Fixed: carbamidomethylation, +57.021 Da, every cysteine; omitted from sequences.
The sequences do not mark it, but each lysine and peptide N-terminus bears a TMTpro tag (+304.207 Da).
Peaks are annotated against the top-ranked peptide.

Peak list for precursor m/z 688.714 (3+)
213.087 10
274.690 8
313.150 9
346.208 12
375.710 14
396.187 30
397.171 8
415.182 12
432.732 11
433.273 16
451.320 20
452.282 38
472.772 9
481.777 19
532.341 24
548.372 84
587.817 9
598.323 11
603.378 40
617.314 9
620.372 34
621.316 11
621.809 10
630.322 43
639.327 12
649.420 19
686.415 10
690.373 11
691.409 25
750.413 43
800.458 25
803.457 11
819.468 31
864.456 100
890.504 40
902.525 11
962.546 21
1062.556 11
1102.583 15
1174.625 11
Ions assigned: 548.372 y2, 890.504 b6, 452.282 b1, 620.372 b3, 819.468 b5, 691.409 b4, 962.546 y6, 451.320 y1, 649.420 y3, 481.777 y6²⁺, 1102.583 b8, 415.182 internal PSET, 1174.625 y8, 213.087 internal PD, 587.817 y8²⁺, 472.772 y6-H2O²⁺, 274.690 y2²⁺, 397.171 internal PDPS
Putative IDs:
#1 FPAAQAPDPSETPK	high, 99%
Modified residues: only the fixed ones | Explained intensity: 46% | Backbone bonds with an ion: 9 of 13 | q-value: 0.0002 | Taxon: Homo sapiens | Stretches of unproven order: P2-A3, P7-D8, P9-E11

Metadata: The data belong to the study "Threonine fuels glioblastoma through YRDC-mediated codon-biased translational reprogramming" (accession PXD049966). The sample material stems from Homo sapiens. Conditions of this sample: strain: GSC456; material: glioblastoma stem cells; health: glioblastoma; fraction: 04. Proteins were subjected to digestion with trypsin. Instrument: Orbitrap Fusion Lumos (fragmentation by HCD).